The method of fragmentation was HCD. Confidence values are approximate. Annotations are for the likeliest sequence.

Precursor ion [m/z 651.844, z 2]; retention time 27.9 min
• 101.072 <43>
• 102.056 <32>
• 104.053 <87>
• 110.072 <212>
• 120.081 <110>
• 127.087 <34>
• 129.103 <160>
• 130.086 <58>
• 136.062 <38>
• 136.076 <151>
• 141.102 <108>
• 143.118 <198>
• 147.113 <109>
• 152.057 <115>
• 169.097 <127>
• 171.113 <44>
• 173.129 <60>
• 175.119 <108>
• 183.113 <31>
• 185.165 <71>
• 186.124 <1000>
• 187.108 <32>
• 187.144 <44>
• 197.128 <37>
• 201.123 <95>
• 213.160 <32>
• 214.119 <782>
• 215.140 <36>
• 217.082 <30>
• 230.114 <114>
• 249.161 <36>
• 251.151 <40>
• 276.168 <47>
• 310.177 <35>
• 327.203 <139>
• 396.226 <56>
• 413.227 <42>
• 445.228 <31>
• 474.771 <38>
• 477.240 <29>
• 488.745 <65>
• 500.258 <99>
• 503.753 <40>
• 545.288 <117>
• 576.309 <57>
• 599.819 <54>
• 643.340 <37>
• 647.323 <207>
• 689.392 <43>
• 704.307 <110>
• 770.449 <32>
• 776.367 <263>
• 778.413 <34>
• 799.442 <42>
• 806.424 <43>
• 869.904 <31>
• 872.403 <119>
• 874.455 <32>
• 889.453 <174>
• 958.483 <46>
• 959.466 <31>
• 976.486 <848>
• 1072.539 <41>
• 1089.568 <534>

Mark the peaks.
175.119 [y1+], 276.168 [y2+], 413.227 [y3+], 500.258 [y4+], 647.323 [y5+], 776.367 [y6+], 889.453 [y7+], 445.228 [y7++], 976.486 [y8+], 488.745 [y8++], 1089.568 [y9+], 545.288 [y9++], 214.119 [b2+], 327.203 [b3+], 958.483 [y8-H2O+], 959.466 [y8-NH3+], 1072.539 [y9-NH3+], 310.177 [b3-NH3+], 396.226 [b4-H2O+], 186.124 [a2+], 173.129 [int IS-CO], 183.113 [int IS-H2O], 185.165 [int VI-CO], 201.123 [int IS], 213.160 [int VI], 102.056 [immonium E], 110.072 [immonium H], 120.081 [immonium F]

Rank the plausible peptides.
NVISLEFSHTR (prob. 0.99)